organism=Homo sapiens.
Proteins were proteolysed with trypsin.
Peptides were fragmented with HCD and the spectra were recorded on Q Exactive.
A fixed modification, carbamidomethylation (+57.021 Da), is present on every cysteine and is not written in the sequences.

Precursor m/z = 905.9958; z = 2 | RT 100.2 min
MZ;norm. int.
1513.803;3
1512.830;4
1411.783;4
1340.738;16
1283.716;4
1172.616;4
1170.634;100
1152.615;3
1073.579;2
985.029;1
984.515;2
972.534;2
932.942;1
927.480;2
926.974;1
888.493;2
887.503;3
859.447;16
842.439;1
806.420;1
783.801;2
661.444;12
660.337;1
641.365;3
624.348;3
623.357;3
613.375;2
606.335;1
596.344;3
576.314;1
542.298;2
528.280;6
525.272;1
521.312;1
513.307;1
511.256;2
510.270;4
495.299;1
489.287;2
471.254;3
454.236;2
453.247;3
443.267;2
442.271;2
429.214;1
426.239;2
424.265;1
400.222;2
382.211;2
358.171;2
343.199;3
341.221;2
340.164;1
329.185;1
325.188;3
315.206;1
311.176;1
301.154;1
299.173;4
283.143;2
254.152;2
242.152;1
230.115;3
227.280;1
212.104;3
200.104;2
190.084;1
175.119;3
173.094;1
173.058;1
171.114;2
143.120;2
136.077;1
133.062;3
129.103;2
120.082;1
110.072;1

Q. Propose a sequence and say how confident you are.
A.
- VAQTAGIPTLPWSGSGLR 99%

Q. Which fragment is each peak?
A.
| m/z | ion |
|---|---|
| 143.12 | a(2) |
| 171.11 | b(2) |
| 173.09 | int. TA |
| 175.12 | y(1) |
| 200.10 | int. AQ |
| 212.10 | int. QT-H2O |
| 230.12 | int. QT |
| 242.15 | int. AGI |
| 283.14 | int. AQT-H2O |
| 299.17 | b(3) |
| 301.15 | int. AQT |
| 343.20 | int. TAGI |
| 358.17 | int. QTAG |
| 382.21 | b(4)-H2O |
| 400.22 | b(4) |
| 443.27 | a(5) |
| 453.25 | b(5)-H2O |
| 454.24 | b(5)-NH3 |
| 471.25 | b(5) |
| 489.29 | y(5) |
| 510.27 | b(6)-H2O |
| 511.26 | b(6)-NH3 |
| 528.28 | b(6) |
| 576.31 | y(6) |
| 613.38 | a(7) |
| 623.36 | b(7)-H2O |
| 641.37 | b(7) |
| 859.45 | y(8) |
| 972.53 | y(9) |
| 1073.58 | y(10) |
| 1152.62 | y(11)-H2O |
| 1170.63 | y(11) |
| 1283.72 | y(12) |
| 1340.74 | y(13) |
| 1411.78 | y(14) |
| 1512.83 | y(15) |

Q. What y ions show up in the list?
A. y1, y5, y6, y8, y9, y10, y11, y12, y13, y14 and y15.

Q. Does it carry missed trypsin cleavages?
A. Missed cleavages: none.